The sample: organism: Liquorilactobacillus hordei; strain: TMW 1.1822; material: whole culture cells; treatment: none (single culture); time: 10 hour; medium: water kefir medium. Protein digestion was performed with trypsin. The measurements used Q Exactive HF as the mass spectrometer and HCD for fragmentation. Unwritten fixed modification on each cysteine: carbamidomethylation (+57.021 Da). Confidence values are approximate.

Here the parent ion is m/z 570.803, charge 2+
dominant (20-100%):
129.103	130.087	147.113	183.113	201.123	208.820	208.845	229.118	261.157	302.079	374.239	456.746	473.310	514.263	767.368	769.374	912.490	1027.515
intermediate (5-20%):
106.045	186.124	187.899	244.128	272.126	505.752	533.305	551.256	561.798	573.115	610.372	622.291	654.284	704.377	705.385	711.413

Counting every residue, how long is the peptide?
It contains 10 residues.

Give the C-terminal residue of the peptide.
The residue is lysine (K).

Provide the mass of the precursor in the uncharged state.
Result 1139.591 Da; calc: (m/z − 1.00728) × 2.

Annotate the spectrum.
147.113: y1
261.157: y2
374.239: y3
473.310: y4
610.372: y5
711.413: y6
912.490: y8
456.746: y8^2+
1027.515: y9
514.263: y9^2+
229.118: b2
767.368: b7
129.103: y1-18
130.087: y1-17
244.128: y2-17
505.752: y9-17^2+
201.123: a2
561.798: precursor-18^2+

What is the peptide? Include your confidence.
IDSNTHVLNK
Est. probability: 0.99

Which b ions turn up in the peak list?
b2 and b7.

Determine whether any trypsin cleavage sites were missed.
None.

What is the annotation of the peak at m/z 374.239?
Peak at m/z 374.239, assigned y3: the last 3 residues (LNK), charge 1+.